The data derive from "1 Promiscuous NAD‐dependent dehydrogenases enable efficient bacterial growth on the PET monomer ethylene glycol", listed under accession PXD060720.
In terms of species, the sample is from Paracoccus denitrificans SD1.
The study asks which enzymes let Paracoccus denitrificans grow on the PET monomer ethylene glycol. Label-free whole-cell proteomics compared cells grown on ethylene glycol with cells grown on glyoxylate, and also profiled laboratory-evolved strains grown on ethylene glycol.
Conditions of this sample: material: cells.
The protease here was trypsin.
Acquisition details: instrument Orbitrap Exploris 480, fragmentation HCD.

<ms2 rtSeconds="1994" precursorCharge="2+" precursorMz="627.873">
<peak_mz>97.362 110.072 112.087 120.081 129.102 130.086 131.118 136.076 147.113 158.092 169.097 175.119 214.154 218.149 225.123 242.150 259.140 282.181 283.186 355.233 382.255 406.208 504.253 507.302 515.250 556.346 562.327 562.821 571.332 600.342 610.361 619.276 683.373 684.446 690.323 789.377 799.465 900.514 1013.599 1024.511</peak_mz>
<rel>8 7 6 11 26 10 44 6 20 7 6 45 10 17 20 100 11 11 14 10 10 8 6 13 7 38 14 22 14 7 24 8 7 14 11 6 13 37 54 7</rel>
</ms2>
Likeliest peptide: LQLTDKPGALAK (99%)
PTMs: none
Molecular formula: C56H99N15O17
Protein: Homoserine dehydrogenase (Pden_3678, A1B8A1)
Residues: 361-372
Protein's organism: Paracoccus denitrificans
Peak assignments: 129.10 is y1-H2O; 130.09 is y1-NH3; 147.11 is y1; 214.15 is a2; 218.15 is y2; 225.12 is b2-NH3; 242.15 is b2; 355.23 is b3; 507.30 is y10²⁺; 556.35 is y6; 562.33 is y11-H2O²⁺; 562.82 is y11-NH3²⁺; 571.33 is y11²⁺; 684.45 is y7; 799.47 is y8; 900.51 is y9; 1013.60 is y10